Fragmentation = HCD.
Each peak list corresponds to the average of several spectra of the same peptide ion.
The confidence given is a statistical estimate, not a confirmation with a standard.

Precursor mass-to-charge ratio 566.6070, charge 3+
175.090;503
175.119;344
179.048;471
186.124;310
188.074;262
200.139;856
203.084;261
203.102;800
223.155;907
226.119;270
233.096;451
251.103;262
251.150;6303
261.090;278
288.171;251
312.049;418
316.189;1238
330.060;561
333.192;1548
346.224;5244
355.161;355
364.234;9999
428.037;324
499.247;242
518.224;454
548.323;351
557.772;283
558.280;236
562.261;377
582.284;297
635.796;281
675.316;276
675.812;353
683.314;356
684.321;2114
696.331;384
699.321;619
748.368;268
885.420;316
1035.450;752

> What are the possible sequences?
1) MAKPGAEQSVHNDWK (0.99)

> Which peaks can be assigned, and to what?
* 333.192 = y2
* 562.261 = y4
* 699.321 = y5
* 885.420 = y7
* 635.796 = y11^2
* 684.321 = y12^2
* 748.368 = y13^2
* 499.247 = y13^3
* 203.084 = b2
* 683.314 = b13^2
* 675.316 = y12-H2O^2
* 675.812 = y12-NH3^2
* 175.090 = a2